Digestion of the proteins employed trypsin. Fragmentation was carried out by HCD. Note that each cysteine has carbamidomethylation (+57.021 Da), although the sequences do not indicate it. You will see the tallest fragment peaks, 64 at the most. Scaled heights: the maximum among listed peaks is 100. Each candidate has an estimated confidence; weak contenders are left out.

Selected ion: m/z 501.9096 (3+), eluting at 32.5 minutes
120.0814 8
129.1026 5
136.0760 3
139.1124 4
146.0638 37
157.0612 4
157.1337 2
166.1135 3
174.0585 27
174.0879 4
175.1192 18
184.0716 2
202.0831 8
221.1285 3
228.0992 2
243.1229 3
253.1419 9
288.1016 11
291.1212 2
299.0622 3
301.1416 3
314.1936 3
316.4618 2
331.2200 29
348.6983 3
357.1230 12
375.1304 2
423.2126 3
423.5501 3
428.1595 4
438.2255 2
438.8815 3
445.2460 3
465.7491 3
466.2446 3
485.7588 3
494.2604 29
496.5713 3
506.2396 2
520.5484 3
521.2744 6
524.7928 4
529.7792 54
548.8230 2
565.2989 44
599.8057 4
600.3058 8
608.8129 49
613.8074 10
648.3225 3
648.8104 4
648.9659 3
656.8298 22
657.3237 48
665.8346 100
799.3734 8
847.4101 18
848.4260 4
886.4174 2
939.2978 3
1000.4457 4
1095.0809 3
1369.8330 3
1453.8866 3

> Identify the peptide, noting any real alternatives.
[+42.0106]-MNSAAGFSHLDRR, very high

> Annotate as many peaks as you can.
120.0814 = imm. F, 146.0638 = a1, 166.1135 = y2++, 174.0585 = b1, 174.0879 = int. NS-CO, 175.1192 = y1, 184.0716 = int. NS-H2O, 202.0831 = int. NS, 288.1016 = b2, 314.1936 = y2-NH3, 331.2200 = y2, 348.6983 = y5++, 357.1230 = b3-H2O, 375.1304 = b3, 428.1595 = b4-H2O, 465.7491 = y7++, 494.2604 = y8++, 529.7792 = y9++, 565.2989 = y10++, 599.8057 = y11-H2O++, 600.3058 = y11-NH3++, 608.8129 = y11++, 656.8298 = y12-H2O++, 657.3237 = y12-NH3++, 665.8346 = y12++

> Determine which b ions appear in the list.
b1, b2 and b3.

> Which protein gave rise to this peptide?
ELL-associated factor 2 (EAF2, Q96CJ1), residues 1 to 13.

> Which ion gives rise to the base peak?
m/z 665.8346 is labelled y12++, which refers to the last 12 residues (NSAAGFSHLDRR), charge 2+.

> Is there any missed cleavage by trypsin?
1; cleavage was missed after R12.